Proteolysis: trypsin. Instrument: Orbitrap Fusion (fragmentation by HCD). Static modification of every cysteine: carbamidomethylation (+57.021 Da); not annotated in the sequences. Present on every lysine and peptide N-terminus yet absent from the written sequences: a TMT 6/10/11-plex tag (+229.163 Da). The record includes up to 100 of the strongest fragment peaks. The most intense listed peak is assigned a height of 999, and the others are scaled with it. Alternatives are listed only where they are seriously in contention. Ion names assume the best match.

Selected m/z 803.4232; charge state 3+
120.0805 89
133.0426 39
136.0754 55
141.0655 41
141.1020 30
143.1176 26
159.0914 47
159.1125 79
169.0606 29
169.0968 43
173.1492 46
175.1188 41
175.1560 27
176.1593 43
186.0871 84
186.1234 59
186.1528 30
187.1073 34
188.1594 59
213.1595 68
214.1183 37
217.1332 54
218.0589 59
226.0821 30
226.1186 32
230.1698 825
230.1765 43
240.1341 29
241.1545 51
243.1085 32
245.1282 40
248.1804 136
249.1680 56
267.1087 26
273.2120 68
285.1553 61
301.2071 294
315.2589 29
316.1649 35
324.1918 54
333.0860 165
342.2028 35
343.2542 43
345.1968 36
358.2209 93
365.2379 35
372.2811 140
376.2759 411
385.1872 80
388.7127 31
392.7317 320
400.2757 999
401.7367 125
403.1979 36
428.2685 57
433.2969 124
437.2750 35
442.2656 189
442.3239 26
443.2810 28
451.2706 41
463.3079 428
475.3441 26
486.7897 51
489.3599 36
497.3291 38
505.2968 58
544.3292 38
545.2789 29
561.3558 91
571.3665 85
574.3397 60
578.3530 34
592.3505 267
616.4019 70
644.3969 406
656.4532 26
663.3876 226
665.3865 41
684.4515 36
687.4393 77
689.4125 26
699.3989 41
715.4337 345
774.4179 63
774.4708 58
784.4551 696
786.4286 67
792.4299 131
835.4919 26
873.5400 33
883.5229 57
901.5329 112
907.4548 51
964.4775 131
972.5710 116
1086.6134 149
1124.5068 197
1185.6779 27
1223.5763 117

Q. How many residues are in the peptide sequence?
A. The peptide is 19 residues long.

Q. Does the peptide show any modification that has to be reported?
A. The answer is no.

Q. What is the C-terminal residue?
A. The residue is lysine (K).

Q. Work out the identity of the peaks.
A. b(2)+ at 400.2757; tag ion at 230.1698; b(6)-H2O+ at 784.4551; y(2)+ at 463.3079; y(1)+ at 376.2759; b(4)+ at 644.3969; b(5)+ at 715.4337; b(1)+ at 301.2071; y(3)+ at 592.3505; y(4)+ at 663.3876; y(8)+ at 1124.5068; int. CGD at 333.0860; b(9)+ at 1086.6134; a(2)+ at 372.2811; y(7)+ at 964.4775; y(5)+ at 792.4299; y(9)+ at 1223.5763; b(8)+ at 972.5710; b(7)+ at 901.5329; imm(F) at 120.0805; int. AN at 186.0871; int. SV-CO at 159.1125; a(5)+ at 687.4393; a(4)+ at 616.4019; a(1)+ at 273.2120; y(5)-H2O+ at 774.4179; int. VAN at 285.1553; y(3)-H2O+ at 574.3397; int. CG at 218.0589; int. NV-CO at 186.1234; b(7)-H2O+ at 883.5229; int. PF-CO at 217.1332; y(6)+ at 907.4548; int. SV-H2O at 169.0968; int. PF at 245.1282; imm(C(cam)) at 133.0426; b(3)+ at 497.3291; int. NV at 214.1183; int. PFAS at 403.1979; int. PFA at 316.1649; int. SV at 187.1073; a(7)+ at 873.5400; b(10)+ at 1185.6779

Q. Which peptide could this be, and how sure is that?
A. AVPFASVANVVCGDEAESK
Conf.: 99%

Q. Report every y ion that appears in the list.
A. y1, y2, y3, y4, y5, y6, y7, y8 and y9.

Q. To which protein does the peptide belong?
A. Complement component C1q receptor (Cd93, Q9ET61), residues 213 to 231.

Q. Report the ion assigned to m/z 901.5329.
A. m/z 901.5329 is b(7)+: the first 7 residues (AVPFASV), charge 1+.

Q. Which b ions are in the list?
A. b1, b2, b3, b4, b5, b7, b8, b9 and b10.